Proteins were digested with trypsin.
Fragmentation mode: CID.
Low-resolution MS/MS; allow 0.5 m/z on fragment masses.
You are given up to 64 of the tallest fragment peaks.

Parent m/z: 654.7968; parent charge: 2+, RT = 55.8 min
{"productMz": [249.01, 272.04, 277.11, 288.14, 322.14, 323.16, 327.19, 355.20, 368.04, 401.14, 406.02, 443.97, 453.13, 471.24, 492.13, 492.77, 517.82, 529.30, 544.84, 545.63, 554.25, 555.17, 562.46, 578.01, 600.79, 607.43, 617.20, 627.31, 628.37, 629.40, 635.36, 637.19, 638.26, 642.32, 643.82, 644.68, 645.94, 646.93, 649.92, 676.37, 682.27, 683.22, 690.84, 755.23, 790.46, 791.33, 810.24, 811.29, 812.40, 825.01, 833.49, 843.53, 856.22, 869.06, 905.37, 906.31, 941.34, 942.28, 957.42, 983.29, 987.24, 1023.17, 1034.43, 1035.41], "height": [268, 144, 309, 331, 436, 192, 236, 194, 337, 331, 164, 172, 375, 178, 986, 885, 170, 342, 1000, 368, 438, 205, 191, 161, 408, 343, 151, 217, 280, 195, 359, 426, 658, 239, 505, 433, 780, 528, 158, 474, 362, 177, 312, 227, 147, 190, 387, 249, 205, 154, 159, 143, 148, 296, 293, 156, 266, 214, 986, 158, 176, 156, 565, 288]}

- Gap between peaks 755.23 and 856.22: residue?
  Spacing 100.99 -> threonine (T), residue mass 101.05.

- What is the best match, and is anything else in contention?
  GYFMQQTMFR, probability 0.99

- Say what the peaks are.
  544.84 (y8^2), 645.94 (parent-18^2), 554.25 (y4), 322.14 (y2), 810.24 (y6), 453.13 (y3), 682.27 (y5), 368.04 (b3), 941.34 (y7), 811.29 (y6 M+1), 755.23 (b6), 627.31 (b5), 555.17 (y4 M+1), 471.24 (y7^2 or a4), 683.22 (y5 M+1), 987.24 (b8), 856.22 (b7)

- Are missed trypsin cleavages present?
  None present.

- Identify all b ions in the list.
  b3, b5, b6, b7 and b8.

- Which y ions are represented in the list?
  y2, y3, y4, y5, y6, y7 and y8.

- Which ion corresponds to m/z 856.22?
  m/z: 856.22 | Ion: b7 | Description: the first 7 residues (GYFMQQT), charge 1+